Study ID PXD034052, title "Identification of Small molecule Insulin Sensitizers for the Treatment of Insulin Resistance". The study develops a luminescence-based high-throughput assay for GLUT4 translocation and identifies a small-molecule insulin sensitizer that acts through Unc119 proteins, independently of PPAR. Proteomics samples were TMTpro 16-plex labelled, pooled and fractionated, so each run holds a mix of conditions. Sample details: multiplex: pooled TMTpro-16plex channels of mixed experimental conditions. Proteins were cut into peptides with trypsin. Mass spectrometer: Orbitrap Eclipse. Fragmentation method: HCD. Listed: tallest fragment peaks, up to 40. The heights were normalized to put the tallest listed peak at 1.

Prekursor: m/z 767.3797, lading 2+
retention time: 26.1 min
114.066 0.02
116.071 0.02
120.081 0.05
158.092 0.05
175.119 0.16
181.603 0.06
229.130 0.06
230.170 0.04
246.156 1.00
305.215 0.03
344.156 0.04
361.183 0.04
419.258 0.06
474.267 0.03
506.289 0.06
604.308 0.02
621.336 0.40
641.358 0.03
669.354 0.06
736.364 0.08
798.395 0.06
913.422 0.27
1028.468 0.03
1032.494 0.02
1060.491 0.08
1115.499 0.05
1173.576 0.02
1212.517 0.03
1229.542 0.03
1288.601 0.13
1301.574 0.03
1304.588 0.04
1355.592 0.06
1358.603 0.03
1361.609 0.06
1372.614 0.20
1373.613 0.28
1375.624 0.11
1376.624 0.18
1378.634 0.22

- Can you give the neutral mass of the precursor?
  Take the m/z, subtract 1.00728, multiply what remains by 2, and you get 1532.745 Da.

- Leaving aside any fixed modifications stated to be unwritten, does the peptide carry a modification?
  Reportable modification: yes; a TMTpro tag on the N-terminus.

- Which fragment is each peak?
    120.081 imm. F
  158.092 y1-NH3
  175.119 y1
  229.130 y2-NH3
  246.156 y2
  305.215 intact tag
  344.156 y3-NH3
  361.183 y3
  419.258 b1
  474.267 y4
  506.289 b2
  604.308 y5-NH3
  621.336 y5
  641.358 a3
  669.354 b3
  736.364 y6
  798.395 b4
  913.422 b5
  1028.468 y8
  1032.494 a6
  1060.491 b6
  1115.499 y9
  1173.576 b7
  1288.601 b8

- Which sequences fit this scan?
  #1 [+304.2071]-NSYEDFLDAR, probability 99%

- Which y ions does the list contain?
  y1, y2, y3, y4, y5, y6, y8 and y9.

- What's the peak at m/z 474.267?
  m/z 474.267 is identified as y4, representing the last 4 residues (LDAR), charge 1+.

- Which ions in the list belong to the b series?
  b1, b2, b3, b4, b5, b6, b7 and b8.